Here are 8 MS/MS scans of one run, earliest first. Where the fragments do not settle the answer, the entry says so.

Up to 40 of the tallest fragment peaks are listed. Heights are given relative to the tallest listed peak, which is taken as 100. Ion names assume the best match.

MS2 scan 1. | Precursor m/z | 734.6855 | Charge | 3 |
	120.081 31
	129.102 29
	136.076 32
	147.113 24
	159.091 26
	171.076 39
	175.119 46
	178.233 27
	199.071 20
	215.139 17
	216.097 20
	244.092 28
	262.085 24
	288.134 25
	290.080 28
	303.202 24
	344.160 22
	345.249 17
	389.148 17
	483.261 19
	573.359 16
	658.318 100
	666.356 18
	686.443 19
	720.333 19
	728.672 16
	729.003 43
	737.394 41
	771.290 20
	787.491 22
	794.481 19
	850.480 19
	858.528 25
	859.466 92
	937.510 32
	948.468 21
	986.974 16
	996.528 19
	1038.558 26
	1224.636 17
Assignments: y1 +K = 147.113, y3 +VV = 345.249, y5 +EV = 573.359, y6 +L = 686.443, y7 +T = 787.491, y8 +A = 858.528, b2 +C(cam)E = 290.080, b3 +V = 389.148, b6 +MH(cam)G = 771.290, y1-H2O = 129.102, y17-NH3²⁺ = 948.468, a2 = 262.085, prec-NH3³⁺ = 729.003
Ranking:
* C(cam)EVMH(cam)GIEDSEATLEVVVK (65%)
* C(cam)EVM(cam)HGIEDSEATLEVVVK (10%)
Localization is not certain.
Observed mass: 2201.035 Da

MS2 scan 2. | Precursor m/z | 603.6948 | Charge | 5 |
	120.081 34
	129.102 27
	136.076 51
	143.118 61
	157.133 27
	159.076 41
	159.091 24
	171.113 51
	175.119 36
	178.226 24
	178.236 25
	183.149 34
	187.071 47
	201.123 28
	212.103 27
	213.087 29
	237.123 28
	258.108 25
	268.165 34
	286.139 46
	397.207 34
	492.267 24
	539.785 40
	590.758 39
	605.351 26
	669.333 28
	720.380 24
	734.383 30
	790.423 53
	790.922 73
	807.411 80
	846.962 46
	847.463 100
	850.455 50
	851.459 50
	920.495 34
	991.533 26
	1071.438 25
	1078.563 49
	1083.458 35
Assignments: y4 = 492.267, y5 +L = 605.351, y6 +D = 720.380, y7 +S = 807.411, y8 +L = 920.495, y9 +A = 991.533, y10 +S = 1078.563, y10²⁺ = 539.785, b2 +VA = 171.113, b3 +D = 286.139, y1-H2O = 129.102, a2 = 143.118, internal-ADA = 258.108, internal-PN(deam)AL = 397.207
Ranking:
* VADALTN(deam)AVAHVDDM(ox)PN(deam)ALSALSDLHAHK (55%)
* VADALTN(deam)AVAHVDDMP(ox)N(deam)ALSALSDLHAHK (20%)
Localization is not certain.
Observed mass: 3013.438 Da

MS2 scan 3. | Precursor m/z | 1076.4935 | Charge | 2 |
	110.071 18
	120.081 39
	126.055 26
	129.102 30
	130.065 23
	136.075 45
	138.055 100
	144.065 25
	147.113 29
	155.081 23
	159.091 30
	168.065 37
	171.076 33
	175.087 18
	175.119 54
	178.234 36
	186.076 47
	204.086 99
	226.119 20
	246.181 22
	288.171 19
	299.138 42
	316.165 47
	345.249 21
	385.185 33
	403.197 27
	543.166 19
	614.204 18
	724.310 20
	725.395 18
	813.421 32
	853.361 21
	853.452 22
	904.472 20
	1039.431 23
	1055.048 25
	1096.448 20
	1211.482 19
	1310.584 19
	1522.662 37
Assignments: y1 +K = 147.113, y6 = 724.310, y7 +E = 853.361, y8 +W = 1039.431, y11 +TGL = 1310.584, y13 +PD = 1522.662, b2 +LW(ox) = 316.165, b3 +S = 403.197, y1-H2O = 129.102, b3-H2O = 385.185, a2 = 288.171, immonium F = 120.081, immonium W = 159.091
Ranking:
* LW(ox)SLNPDTGLWEEEGDFK (40%)
Observed mass: 2150.972 Da

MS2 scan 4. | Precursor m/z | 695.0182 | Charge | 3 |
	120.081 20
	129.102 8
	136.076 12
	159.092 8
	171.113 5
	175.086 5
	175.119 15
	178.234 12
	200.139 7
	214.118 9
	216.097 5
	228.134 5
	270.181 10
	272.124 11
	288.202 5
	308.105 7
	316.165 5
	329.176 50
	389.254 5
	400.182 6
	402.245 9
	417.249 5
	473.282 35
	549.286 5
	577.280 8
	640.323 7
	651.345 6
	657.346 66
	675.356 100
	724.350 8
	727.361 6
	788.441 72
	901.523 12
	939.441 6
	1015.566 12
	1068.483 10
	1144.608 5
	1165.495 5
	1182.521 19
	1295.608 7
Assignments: y1 +R = 175.119, y2 +L = 288.202, y3 +N = 402.245, y4 +A = 473.282, y5 +W(ox) = 675.356, y6 +I = 788.441, y7 +I = 901.523, y8 +N = 1015.566, y9 +E = 1144.608, b2 +LG = 171.113, b3 +V = 270.181, b4 +F = 417.249, b5 +C(cam) = 577.280, b6 +F = 724.350, b8 +SQ = 939.441, b9 +E = 1068.483, b10 +N = 1182.521, b11 +I = 1295.608, b10-NH3 = 1165.495, a4 = 389.254, a5 = 549.286, internal-NI-CO = 200.139, internal-SQ = 216.097, internal-NI = 228.134, internal-FC(cam) = 308.105, internal-IW(ox) = 316.165, immonium F = 120.081, immonium W = 159.092
Ranking:
* LGVFC(cam)FSQENIIW(ox)ANLR (90%)
Chemical formula: C95H143N25O26S; Explained intensity: 68%; Observed mass: 2082.033 Da

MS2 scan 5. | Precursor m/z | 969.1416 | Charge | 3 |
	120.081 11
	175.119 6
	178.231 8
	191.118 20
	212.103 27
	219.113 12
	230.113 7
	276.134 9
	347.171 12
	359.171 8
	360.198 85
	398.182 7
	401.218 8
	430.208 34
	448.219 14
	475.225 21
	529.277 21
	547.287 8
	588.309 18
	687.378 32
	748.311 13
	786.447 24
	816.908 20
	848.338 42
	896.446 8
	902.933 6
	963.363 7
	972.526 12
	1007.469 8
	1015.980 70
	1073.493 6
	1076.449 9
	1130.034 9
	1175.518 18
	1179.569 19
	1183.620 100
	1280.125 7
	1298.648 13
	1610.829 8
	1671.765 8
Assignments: y1 +R = 175.119, y3 +QG = 360.198, y23²⁺ = 1280.125, b2 +AF = 219.113, b3 +Q = 347.171, b4 +T = 448.219, b5 +V = 547.287, b4-H2O = 430.208, b5-H2O = 529.277, a2 = 191.118, internal-PNW = 398.182, immonium F = 120.081
Ranking:
* AFQTVVLDPEGDAQIDPNWVVLNQGR with an aluminium ion in place of three protons (+23.958 Da); the site is not settled (40%)
Observed mass: 2904.403 Da

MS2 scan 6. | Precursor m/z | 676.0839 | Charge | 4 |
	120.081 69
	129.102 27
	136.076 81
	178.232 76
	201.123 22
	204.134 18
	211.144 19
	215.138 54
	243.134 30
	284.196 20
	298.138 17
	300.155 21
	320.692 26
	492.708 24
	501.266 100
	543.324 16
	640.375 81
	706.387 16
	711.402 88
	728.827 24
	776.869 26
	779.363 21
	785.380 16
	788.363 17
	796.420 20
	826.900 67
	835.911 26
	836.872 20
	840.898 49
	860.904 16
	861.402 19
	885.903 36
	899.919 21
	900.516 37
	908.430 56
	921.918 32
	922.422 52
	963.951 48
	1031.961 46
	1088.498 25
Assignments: no ion series assigned
Ranking: unidentified
Observed mass: 2700.306 Da

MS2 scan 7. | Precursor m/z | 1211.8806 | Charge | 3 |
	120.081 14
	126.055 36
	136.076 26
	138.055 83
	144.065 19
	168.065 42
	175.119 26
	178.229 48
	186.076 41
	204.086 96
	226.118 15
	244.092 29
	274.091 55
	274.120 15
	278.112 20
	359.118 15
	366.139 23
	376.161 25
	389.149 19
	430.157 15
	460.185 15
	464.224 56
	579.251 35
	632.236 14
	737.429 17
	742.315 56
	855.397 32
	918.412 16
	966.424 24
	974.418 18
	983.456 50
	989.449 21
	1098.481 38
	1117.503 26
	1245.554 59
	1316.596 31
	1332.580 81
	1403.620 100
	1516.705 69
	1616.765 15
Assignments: y1 +R = 175.119, y3 +AW(diox) = 464.224, y4 +D = 579.251, y5 +Y = 742.315, y6 +L = 855.397, y7 +Q = 983.456, y8 +D = 1098.481, y10 +SF = 1332.580, y11 +A = 1403.620, y12 +I = 1516.705, b2 +YN = 278.112, b7 = 918.412, b8 +A = 989.449, b9 +Q = 1117.503, b10 +Q = 1245.554, b11 +A = 1316.596, b16²⁺ = 974.418, y2-NH3 = 376.161, y7-NH3 = 966.424, internal-DQ = 244.092, internal-C(cam)L = 274.120, internal-DQD = 359.118, internal-C(cam)LD = 389.149, internal-DQDA = 430.157, internal-AC(cam)LD = 460.185, immonium F = 120.081, immonium Y = 136.076
Ranking:
* YNLNFHEAQQAC(cam)LDQDAVIASFDQLYDAW(diox)R (90%)
Chemical formula: C160H229N43O53S; Explained intensity: 65%; Observed mass: 3632.620 Da

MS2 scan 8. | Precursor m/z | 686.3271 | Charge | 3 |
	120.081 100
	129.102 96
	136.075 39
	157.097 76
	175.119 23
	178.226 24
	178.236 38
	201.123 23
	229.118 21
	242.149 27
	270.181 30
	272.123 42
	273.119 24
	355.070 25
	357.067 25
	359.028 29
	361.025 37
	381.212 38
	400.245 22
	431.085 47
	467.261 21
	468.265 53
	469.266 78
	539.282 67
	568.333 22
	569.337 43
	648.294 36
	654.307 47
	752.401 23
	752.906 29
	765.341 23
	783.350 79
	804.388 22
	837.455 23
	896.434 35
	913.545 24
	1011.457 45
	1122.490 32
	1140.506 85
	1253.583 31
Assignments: y3 +FSK = 381.212, y5 +GT = 539.282, y6 +D = 654.307, y7 +E = 783.350, y8 +I = 896.434, y9 +D = 1011.457, y10 +E = 1140.506, y11 +I = 1253.583, b1 +(carb)-L = 157.097, b2 +D = 272.123, b7 = 804.388, y7-H2O = 765.341, y10-H2O = 1122.490, a1 = 129.102, internal-DI-CO = 201.123, internal-DI = 229.118, internal-TGN = 273.119, immonium F = 120.081
Ranking:
* (carb)-LDFTGNLIEDIEDGTFSK (75%)
Observed mass: 2055.959 Da

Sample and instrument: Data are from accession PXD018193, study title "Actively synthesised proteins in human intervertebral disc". Sample origin: Homo sapiens. Conditions of this sample: material: annulus fibrosus; treatment: ex vivo explant culture with heavy arginine and lysine in hypoxia (1% oxygen); time: 7 days; medium: arginine- and lysine-free alpha-MEM with 10% dialysed FBS, Arg6 and Lys4. Protein cleavage by trypsin. Fragment spectra were generated by HCD and measured on Orbitrap Fusion Lumos.